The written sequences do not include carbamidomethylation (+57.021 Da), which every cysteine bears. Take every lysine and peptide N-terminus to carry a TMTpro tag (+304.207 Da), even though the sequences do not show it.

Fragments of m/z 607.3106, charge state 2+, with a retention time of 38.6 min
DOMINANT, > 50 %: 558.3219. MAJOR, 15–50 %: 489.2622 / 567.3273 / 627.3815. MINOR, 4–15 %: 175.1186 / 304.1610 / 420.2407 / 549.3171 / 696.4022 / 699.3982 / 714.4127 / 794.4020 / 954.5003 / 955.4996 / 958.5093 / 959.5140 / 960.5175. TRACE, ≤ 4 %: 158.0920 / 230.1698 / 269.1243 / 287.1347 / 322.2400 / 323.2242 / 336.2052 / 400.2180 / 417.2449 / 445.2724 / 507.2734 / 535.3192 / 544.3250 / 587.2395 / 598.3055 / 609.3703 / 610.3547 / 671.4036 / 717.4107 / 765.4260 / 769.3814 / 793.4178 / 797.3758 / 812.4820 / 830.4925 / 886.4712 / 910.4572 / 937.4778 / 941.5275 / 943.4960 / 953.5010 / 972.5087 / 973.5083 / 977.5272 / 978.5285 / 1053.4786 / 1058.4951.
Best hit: DS[Phospho]IPLER (confidence 0.75); alternatively other (confidence 0.25)
Assignments: 558.3219 -> precursor-H3PO4²⁺, 627.3815 -> y5, 489.2622 -> b2-H3PO4, 175.1186 -> y1, 420.2407 -> b1, 696.4022 -> y6-H3PO4, 304.1610 -> y2, 699.3982 -> b4-H3PO4, 598.3055 -> precursor-H2O²⁺, 941.5275 -> b6-H3PO4, 417.2449 -> y3, 812.4820 -> b5-H3PO4, 587.2395 -> b2, 797.3758 -> b4, 400.2180 -> y3-NH3, 287.1347 -> y2-NH3, 910.4572 -> b5, 610.3547 -> y5-NH3, 158.0920 -> y1-NH3, 609.3703 -> y5-H2O, 769.3814 -> a4

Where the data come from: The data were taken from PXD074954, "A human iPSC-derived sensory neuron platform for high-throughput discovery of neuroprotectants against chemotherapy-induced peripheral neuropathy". organism=Homo sapiens. Cleaved with trypsin. Peptides were fragmented with HCD and the spectra were recorded on Orbitrap Ascend.